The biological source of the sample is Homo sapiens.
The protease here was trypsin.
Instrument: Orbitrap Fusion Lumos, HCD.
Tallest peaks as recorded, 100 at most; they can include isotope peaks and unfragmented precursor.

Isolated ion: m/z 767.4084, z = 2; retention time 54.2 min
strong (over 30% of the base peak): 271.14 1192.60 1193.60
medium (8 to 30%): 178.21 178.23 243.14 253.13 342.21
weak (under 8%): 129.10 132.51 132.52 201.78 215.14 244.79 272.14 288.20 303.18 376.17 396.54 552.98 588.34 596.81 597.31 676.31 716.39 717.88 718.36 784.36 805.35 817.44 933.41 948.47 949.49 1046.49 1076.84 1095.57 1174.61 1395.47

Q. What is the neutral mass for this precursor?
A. 1532.802 Da = 2 × (m/z − 1.00728).

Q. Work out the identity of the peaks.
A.
  588.34 y5
  716.39 y7
  817.44 y8
  948.47 y9
  1095.57 y10
  1192.60 y11
  596.81 y11^2+
  717.88 y12^2+
  342.21 b2
  129.10 y1-18
  1174.61 y11-18
  376.17 int(PFM)
  597.31 y11^2+ isotope
  1193.60 y11 isotope

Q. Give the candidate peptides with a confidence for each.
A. VK(+114.04)PFMTGAAEQIK
Assignment confidence: secure

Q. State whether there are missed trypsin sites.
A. No missed cleavages.

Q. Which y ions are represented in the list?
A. y5, y7, y8, y9, y10, y11 and y12.

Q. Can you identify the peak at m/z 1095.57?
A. You are looking at y10 at m/z 1095.57, which corresponds to the last 10 residues (FMTGAAEQIK), charge 1+.